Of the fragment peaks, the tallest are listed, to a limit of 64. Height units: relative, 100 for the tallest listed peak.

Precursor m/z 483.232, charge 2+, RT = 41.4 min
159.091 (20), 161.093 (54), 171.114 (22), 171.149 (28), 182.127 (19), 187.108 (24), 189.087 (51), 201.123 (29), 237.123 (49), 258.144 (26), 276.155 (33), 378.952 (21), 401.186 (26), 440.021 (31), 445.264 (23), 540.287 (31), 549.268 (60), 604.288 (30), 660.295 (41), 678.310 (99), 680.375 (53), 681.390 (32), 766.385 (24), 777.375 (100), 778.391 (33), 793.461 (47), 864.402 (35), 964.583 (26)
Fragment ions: {"y(2)": 276.155, "y(4)": 549.268, "y(5)": 678.310, "y(6)": 777.375, "y(7)": 864.402, "b(2)": 189.087, "y(2)-H2O": 258.144, "y(5)-H2O": 660.295, "a(2)": 161.093, "int SV": 187.108, "imm. W": 159.091}
Hits:
1) TSVESWEK (confidence 99%)
Formula: C42H64N10O16
Theoretical neutral mass: 964.4502 Da

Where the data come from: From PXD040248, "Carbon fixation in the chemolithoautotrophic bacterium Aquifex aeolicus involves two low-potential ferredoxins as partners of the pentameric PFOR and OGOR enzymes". The sample was taken from Aquifex aeolicus. Experimental condition: strain: VF5; material: cells; medium: SME mineral medium with H2/CO2 and thiosulfate; time: late exponential phase; extract: soluble fraction. Protease: trypsin. Precursors were fragmented using HCD; instrument: Q Exactive.